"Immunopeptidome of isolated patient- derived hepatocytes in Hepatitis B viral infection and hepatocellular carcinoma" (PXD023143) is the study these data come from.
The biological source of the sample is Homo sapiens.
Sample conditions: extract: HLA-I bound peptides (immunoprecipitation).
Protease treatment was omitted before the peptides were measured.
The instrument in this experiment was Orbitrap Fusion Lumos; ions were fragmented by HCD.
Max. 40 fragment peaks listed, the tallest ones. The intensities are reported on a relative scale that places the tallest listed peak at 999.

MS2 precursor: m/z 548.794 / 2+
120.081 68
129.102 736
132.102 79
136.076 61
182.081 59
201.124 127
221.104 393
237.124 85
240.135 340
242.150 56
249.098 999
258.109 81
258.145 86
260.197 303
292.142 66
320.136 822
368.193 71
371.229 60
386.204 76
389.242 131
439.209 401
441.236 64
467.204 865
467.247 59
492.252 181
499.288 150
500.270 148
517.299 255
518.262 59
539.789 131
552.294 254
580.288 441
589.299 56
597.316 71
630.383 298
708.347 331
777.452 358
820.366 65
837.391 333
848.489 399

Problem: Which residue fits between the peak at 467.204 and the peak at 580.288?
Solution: The residue matching the gap of 113.084 is leucine or isoleucine (L/I), residue mass 113.084.

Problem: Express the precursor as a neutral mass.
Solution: A neutral mass of 1095.573 Da follows from (m/z − 1.00728) × 2.

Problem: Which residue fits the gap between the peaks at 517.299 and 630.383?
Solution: The separation is 113.084, consistent with leucine or isoleucine (L/I) at residue mass 113.084.

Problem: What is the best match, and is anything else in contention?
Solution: (pyro)-QHAFIQEKI (99%)

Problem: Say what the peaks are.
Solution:
- 120.081: F immonium
- 132.102: y1
- 221.104: a2
- 240.135: int. EK-H2O
- 242.150: int. IQ
- 249.098: b2
- 258.109: int. QE
- 258.145: int. EK
- 260.197: y2
- 292.142: a3
- 320.136: b3
- 368.193: int. QEK-H2O
- 371.229: y3-H2O
- 386.204: int. QEK
- 389.242: y3
- 439.209: a4
- 467.204: b4
- 499.288: y4-H2O
- 500.270: y4-NH3
- 517.299: y4
- 518.262: int. FIQE
- 539.789: parent-H2O 2+
- 552.294: a5
- 580.288: b5
- 630.383: y5
- 708.347: b6
- 777.452: y6
- 820.366: b7-NH3
- 837.391: b7
- 848.489: y7